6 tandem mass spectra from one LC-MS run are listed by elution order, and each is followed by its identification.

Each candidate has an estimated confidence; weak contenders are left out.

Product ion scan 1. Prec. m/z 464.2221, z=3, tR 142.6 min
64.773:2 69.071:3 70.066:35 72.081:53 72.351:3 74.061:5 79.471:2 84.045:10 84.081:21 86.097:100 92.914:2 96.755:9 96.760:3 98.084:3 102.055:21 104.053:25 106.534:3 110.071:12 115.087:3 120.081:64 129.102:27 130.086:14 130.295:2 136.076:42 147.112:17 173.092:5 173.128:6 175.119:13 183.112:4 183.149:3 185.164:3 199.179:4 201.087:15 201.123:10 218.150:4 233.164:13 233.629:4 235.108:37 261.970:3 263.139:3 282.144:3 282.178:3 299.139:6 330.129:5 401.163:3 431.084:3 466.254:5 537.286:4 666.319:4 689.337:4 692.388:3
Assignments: 147.112: y(1) +K; 74.061: y(1) 2+; 218.150: y(2) +A; 201.087: b(2) +AE; 330.129: b(3) +E; 401.163: b(4) +A; 129.102: y(1)-H2O; 130.086: y(1)-NH3; 201.123: y(2)-NH3; 173.092: a(2); 72.081: V immonium; 84.045: E-H2O immonium; 84.081: K-NH3 immonium; 102.055: E immonium; 104.053: M immonium
Sequence: AEEAVAMAEEAAAK (fairly high)
PTMs: none | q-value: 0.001

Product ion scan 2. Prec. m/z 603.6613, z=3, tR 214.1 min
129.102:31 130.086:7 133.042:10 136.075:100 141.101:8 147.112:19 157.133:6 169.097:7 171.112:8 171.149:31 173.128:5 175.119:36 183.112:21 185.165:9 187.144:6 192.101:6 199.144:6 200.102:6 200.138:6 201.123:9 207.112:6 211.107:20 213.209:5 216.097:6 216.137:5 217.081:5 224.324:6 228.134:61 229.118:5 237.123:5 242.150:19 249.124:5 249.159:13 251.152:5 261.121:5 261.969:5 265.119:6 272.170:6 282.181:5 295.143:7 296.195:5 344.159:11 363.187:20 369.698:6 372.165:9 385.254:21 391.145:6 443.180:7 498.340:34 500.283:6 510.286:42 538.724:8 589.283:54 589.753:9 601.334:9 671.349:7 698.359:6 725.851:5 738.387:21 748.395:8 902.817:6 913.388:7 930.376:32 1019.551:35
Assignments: 175.119: y(1) +R; 272.170: y(2) +P; 385.254: y(3) +I; 500.283: y(4) +D; 601.334: y(5) +T; 738.387: y(6) +H; 369.698: y(6) 2+; 1019.551: y(9) +PAI; 510.286: y(9) 2+; 228.134: b(2) +LN; 211.107: b(2)-NH3; 200.138: a(2); 141.101: int PA-CO; 169.097: int PA; 200.102: int QA; 201.123: int DI-CO; 217.081: int TD; 229.118: int DI; 242.150: int IQ; 251.152: int IH; 261.121: int YP; 282.181: int PAI; 136.075: Y immonium
Sequence: LNIQASYPAIHTDIPR (high)
PTMs: none | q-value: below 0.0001

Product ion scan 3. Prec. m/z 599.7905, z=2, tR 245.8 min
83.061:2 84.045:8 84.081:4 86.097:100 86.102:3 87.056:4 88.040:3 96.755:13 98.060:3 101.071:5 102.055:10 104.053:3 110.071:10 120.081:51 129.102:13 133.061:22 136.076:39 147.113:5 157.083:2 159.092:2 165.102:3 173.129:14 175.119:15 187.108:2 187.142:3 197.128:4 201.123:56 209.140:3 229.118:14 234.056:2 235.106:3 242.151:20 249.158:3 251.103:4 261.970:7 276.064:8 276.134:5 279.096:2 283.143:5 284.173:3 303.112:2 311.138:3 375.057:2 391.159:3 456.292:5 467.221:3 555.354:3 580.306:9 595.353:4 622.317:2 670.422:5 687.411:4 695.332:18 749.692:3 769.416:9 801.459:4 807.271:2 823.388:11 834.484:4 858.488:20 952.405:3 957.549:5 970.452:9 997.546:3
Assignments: 175.119: y(1) +R; 467.221: y(3) +YE; 580.306: y(4) +I; 695.332: y(5) +D; 823.388: y(6) +Q; 970.452: y(7) +F; 229.118: b(2) +DI; 88.040: a(1); 201.123: a(2); 276.134: int FQ; 391.159: int FQD; 84.045: E-H2O immonium; 86.097: L/I immonium; 101.071: Q immonium; 102.055: E immonium; 120.081: F immonium; 136.076: Y immonium
Sequence: DIFQDIYER (high)
PTMs: none | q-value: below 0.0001

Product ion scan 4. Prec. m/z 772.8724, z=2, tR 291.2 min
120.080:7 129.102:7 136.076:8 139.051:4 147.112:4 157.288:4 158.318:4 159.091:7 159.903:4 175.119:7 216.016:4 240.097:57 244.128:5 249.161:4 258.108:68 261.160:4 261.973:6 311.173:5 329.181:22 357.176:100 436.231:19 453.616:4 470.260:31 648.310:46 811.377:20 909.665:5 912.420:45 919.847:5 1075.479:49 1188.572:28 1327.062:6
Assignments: 175.119: y(1) +R; 436.231: y(3) +NF; 648.310: y(5) +PD; 811.377: y(6) +Y; 912.420: y(7) +T; 1075.479: y(8) +Y; 1188.572: y(9) +L; 258.108: b(3) +[Acetyl]-ASG; 357.176: b(4) +V; 470.260: b(5) +L; 240.097: b(3)-H2O; 329.181: a(4); 244.128: int SGV; 120.080: F immonium; 136.076: Y immonium
Sequence: [Acetyl]-ASGVLYTYPDNFR (high)
PTMs: acetylation on the N-terminus | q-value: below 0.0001

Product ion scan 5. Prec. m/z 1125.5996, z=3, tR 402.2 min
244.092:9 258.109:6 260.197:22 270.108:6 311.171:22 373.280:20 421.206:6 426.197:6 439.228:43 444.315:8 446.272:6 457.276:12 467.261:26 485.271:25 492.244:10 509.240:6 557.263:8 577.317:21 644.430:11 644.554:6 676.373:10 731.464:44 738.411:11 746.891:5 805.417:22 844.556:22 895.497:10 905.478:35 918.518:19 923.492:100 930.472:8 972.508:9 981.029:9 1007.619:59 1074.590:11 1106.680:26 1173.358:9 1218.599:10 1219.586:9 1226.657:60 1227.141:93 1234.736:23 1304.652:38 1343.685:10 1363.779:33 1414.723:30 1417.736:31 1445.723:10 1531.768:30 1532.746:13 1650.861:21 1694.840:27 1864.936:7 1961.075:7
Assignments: 260.197: y(2) +LK; 373.280: y(3) +L; 444.315: y(4) +A; 644.430: y(6) +SL; 731.464: y(7) +S; 844.556: y(8) +I; 1007.619: y(9) +Y; 1106.680: y(10) +V; 1234.736: y(11) +Q; 1363.779: y(12) +E; 1961.075: y(18); 981.029: y(18) 2+; 1226.657: y(23) 2+; 485.271: b(6); 738.411: b(9) +PGV; 923.492: b(11) +GQ; 1343.685: b(15); 1414.723: b(16) +A; 972.508: y(18)-NH3 2+; 467.261: b(6)-H2O; 905.478: b(11)-H2O; 457.276: a(6); 895.497: a(11); 258.109: int EQ; 311.171: int PNV; 421.206: int PPPE; 426.197: int PNVD; 439.228: int PGVGQ; 492.244: int PPPEA
Sequence: LGSGGLPGVGQPPPEAPNVDTAEQVYISSLALLK (fairly high)
PTMs: none | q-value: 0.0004

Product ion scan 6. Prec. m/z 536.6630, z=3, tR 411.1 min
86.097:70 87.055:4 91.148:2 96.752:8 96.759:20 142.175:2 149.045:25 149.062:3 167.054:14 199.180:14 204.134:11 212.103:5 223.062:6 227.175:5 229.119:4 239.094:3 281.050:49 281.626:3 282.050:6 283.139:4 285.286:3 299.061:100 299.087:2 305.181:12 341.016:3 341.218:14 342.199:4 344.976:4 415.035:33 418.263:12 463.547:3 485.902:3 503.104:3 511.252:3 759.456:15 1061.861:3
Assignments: 204.134: y(2) +GK; 305.181: y(3) +T; 418.263: y(4) +L; 759.456: y(7) +DLL; 227.175: b(2) +LI; 341.218: b(3) +N; 199.180: a(2); 283.139: int PNA; 342.199: int LDL; 511.252: int PNALD; 86.097: L/I immonium; 87.055: N immonium
Sequence: LINLPNALDLLLTGK (fairly high)
PTMs: none | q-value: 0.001

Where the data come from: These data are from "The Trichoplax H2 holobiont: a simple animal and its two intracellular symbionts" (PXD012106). Taxon: Trichoplax sp. H2. Digestion: trypsin. Setup: Q Exactive, HCD.